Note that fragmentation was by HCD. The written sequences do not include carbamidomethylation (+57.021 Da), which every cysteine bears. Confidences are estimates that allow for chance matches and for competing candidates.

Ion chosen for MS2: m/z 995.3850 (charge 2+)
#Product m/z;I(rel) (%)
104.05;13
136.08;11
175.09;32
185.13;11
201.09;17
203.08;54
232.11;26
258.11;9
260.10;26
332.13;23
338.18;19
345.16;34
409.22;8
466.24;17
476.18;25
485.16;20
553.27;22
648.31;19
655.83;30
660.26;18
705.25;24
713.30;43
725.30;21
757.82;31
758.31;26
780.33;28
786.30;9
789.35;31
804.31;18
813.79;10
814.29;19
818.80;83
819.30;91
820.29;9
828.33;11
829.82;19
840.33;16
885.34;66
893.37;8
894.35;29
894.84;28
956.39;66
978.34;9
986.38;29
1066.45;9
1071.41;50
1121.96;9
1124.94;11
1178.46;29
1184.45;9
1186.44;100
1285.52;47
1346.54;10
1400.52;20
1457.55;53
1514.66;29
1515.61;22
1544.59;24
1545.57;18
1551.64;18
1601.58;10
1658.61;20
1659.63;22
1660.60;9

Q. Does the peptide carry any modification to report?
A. No modifications to list.

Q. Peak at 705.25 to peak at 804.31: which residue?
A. They sit 99.06 apart, and that matches valine (V) (residue mass 99.07).

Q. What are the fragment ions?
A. Imm-M 104.05; Imm-Y 136.08; a2 175.09; int. AE 201.09; b2 203.08; int. AEG 258.11; b3 332.13; y2 338.18; y3 409.22; y4 466.24; y5 553.27; b8 705.25; y6 713.30; b9-H2O 786.30; b9 804.31; y7 828.33; y17++ 829.82; y8 885.34; y18++ 894.35; y9 956.39; p-H2O++ 986.38; y10 1071.41; y11 1186.44; y12 1285.52; y13 1400.52; y14 1457.55; y15 1544.59; y17 1658.61

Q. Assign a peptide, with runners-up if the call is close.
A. MAEGGSGDVDDAGDCSGARY, probability 0.99

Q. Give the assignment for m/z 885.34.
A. m/z 885.34 represents y8, namely the last 8 residues (GDCSGARY), charge 1+.

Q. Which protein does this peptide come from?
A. Armadillo repeat-containing X-linked protein 3 (ARMCX3, Q9UH62), residues 38 to 57.

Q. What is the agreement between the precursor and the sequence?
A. Error in ppm: +3.9 (calculated m/z 995.3811).

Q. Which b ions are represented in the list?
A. b2, b3, b8 and b9.